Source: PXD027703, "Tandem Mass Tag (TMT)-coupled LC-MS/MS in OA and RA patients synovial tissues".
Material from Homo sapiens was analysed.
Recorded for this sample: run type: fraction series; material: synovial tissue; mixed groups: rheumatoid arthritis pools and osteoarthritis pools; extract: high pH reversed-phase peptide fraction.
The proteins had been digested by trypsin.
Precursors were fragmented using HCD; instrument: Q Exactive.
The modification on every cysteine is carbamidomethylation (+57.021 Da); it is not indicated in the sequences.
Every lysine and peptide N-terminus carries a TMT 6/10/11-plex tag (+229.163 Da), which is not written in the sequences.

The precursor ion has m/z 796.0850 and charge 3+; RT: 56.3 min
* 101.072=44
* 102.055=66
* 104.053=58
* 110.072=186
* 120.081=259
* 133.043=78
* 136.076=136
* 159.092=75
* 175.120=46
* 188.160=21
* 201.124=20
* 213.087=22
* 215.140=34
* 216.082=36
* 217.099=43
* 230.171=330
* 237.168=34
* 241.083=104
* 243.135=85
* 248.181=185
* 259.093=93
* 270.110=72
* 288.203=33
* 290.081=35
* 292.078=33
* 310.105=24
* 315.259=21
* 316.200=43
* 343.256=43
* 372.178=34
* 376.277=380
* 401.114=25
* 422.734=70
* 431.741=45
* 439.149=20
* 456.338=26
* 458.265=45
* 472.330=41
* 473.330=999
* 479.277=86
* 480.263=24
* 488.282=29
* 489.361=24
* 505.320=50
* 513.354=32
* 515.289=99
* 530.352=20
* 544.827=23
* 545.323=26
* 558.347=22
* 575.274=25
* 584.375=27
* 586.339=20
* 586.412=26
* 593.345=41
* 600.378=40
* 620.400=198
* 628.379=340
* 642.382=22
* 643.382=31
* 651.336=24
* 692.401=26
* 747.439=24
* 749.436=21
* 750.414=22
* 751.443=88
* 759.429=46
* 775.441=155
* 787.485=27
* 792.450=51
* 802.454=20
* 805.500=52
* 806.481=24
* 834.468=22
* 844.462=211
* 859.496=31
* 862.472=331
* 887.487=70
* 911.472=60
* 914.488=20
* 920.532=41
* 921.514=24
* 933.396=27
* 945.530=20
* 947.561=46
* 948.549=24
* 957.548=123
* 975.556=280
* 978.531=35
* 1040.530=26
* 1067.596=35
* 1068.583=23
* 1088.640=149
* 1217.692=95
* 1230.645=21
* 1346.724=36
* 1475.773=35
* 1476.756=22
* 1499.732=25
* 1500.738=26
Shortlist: {"ILGDMQPGDYFDLVLFGTR": "99%"}
Modifications: only the fixed ones | Elemental formula: C107[13C]4H169N24[15N]O31S | Precursor error: +3.8 ppm | Matched intensity: 24% | Cleavages seen: 14 of 18 | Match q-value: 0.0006 | Taxon: Homo sapiens | Observed mass: 2385.233 Da
Interpreted peaks: 628.379 [b4], 230.171 [tag ion], 120.081 [immonium F], 136.076 [immonium Y], 887.487 [b6], 104.053 [immonium M], 805.500 [y7], 759.429 [b5], 175.120 [y1], 101.072 [immonium Q], 343.256 [b1], 920.532 [y8], 593.345 [y5], 1067.596 [y9], 513.354 [b3], 859.496 [a6], 787.485 [y7-H2O], 456.338 [b2], 692.401 [y6], 1500.738 [y13 M+1], 1499.732 [y13], 480.263 [y4], 315.259 [a1], 1230.645 [y10]
Looks chimeric with: PMGIFSILEEECMFPK/3 at m/z 796.08, with 376.277 [y1], 458.265 [b2], 473.330 [y2], 515.289 [b3], 620.400 [y3], 751.443 [y4], 775.441 [b5], 862.472 [b6], 911.472 [y5], 975.556 [b7], 1088.640 [b8], 1346.724 [b10], 1475.773 [b11]